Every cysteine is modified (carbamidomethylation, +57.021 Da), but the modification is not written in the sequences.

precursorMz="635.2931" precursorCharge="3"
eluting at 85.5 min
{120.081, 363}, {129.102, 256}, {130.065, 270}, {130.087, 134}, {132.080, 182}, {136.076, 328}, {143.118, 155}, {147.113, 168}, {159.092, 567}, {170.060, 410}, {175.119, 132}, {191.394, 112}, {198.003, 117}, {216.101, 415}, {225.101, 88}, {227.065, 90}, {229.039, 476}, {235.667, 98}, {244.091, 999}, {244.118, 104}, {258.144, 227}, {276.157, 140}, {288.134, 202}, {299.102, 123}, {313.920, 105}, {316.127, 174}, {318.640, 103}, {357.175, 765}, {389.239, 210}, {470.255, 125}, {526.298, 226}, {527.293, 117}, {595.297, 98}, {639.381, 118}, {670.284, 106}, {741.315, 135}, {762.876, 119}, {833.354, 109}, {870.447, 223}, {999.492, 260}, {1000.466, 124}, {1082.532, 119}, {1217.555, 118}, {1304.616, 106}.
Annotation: y1-H2O 129.102 | y1-NH3 130.087 | y1 147.113 | immonium W 159.092 | y2-H2O 258.144 | y2 276.157 | a2 288.134 | b2 316.127 | y3 389.239 | y4 526.298 | y5 639.381 | b6-NH3 670.284 | b7-NH3 741.315 | y7 870.447 | y8 999.492 | y9-CH4SO 1082.532 | y10 1217.555
Match: WESGLNAM(ox)ECALHLEK
Reliability: 0.99
PTMs: oxidation on M8; Formula: C81H126N22O27S2; Calculated monoisotopic mass: 1902.8604 Da; Precursor mass error: -1.5 ppm; Bonds covered: 9 of 15; Species: Homo sapiens; Observed mass: 1902.857 Da; Specificity: one end was not made by the enzyme; Order not shown by the fragments: W1-E2, S3-N6, A7-M8, C10-A11

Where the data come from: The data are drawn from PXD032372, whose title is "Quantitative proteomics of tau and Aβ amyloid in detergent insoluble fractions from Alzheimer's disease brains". Species: Homo sapiens. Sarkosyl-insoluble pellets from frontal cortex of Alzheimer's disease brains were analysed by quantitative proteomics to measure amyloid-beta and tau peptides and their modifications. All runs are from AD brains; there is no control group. Sample conditions: material: frontal cortex; clinical group: Alzheimer's disease. Digestion: trypsin. How were the spectra acquired? On Orbitrap Eclipse, using HCD.